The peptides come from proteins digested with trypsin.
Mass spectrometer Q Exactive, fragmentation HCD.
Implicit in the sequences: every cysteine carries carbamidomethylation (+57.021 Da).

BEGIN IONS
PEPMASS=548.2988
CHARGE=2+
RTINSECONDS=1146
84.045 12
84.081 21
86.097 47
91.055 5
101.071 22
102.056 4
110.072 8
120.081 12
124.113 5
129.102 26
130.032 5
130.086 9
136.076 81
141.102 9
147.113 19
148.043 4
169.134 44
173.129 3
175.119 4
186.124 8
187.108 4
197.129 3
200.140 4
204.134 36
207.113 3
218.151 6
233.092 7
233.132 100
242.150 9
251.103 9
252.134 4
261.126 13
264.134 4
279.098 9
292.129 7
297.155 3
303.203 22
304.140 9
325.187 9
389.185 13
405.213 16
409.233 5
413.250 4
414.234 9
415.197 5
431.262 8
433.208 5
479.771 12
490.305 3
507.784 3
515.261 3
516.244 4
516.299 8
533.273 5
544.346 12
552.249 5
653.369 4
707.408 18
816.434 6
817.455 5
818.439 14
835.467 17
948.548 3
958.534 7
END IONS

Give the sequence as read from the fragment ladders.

The neutral mass calculated from the precursor m/z 548.2988 and charge 2+ is 1094.583 Da.

Reading the y ions from the C-terminus, with water plus a proton (19.018) as the start:
y1 147.113: +128.095 = K
y2 204.134: +57.021 = G
y3 303.203: +99.069 = V
y4 431.262: +128.059 = Q
y5 544.346: +113.084 = L/I
y6 707.408: +163.062 = Y
y7 835.467: +128.059 = Q
y8 948.548: +113.081 = L/I
From: last y ion; to: whole peptide (MH+); difference: 147.04 = M(+15.99)

Starting from a proton (1.007), the b series reads from the N-terminus:
b2 261.126: +260.119 = possibly L/I + M(+15.99), or P + Y (order not shown)
b3 389.185: +128.059 = Q
b4 552.249: +163.064 = Y

We match the spectrum to M[Oxidation]IQYLQVGK, calculated mass 1094.579 Da. Note that the steps do not separate L from I.

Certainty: near certain
Matched peaks:
* 84.045 = Q-NH3 immonium
* 84.081 = K-NH3 immonium
* 86.097 = L/I immonium
* 101.071 = Q immonium
* 129.102 = y1-H2O
* 130.086 = y1-NH3
* 136.076 = Y immonium
* 147.113 = y1
* 186.124 = y2-H2O
* 187.108 = y2-NH3
* 197.129 = b2-CH4SO
* 204.134 = y2
* 233.132 = a2
* 242.150 = internal IQ
* 261.126 = b2
* 264.134 = internal QY-CO
* 292.129 = internal QY
* 303.203 = y3
* 325.187 = b3-CH4SO
* 389.185 = b3
* 405.213 = internal IQY
* 413.250 = y4-H2O
* 414.234 = y4-NH3
* 431.262 = y4
* 516.299 = precursor-CH4SO²⁺
* 533.273 = internal QYLQ
* 544.346 = y5
* 552.249 = b4
* 707.408 = y6
* 818.439 = y7-NH3
* 835.467 = y7
* 948.548 = y8